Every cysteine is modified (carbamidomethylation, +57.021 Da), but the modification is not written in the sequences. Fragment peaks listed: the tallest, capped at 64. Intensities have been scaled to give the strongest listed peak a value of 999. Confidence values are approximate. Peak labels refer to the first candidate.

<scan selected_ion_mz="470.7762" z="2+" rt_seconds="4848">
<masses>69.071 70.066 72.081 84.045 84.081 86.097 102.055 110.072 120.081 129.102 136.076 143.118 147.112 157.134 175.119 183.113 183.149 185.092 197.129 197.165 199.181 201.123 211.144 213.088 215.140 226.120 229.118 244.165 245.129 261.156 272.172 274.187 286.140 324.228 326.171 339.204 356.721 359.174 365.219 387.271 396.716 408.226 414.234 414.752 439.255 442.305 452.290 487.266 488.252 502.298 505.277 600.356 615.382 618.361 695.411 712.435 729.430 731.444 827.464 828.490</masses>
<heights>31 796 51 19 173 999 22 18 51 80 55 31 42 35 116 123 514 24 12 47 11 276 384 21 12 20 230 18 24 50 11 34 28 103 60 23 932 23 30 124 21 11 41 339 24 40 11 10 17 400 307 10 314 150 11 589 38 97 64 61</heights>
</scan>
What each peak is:
175.12	y1
502.30	y4
615.38	y5
712.44	y6
356.72	y6++
827.46	y7
414.23	y7++
229.12	b2
326.17	b3
439.26	b4
695.41	y6-NH3
201.12	a2
185.09	internal DP-CO
213.09	internal DP
70.07	P immonium
72.08	V immonium
86.10	L/I immonium
Possible peptides:
1) LDPILVDR, probability 50%
2) LDPLLVDR, probability 50%
Likely also present: LPLLPFNK (2+, m/z 471.29): y1 147.11, b2 211.14, y2 261.16, b3 324.23, y3 408.23, y4 505.28, y5 618.36, y6 731.44

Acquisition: Derived from Methylocystis hydrogenophila. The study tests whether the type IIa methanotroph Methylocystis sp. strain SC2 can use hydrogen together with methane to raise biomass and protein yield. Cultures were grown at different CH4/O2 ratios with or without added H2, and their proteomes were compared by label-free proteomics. Sample conditions: strain: SC2; material: cells. The digest was prepared with trypsin. Data were collected on Q Exactive.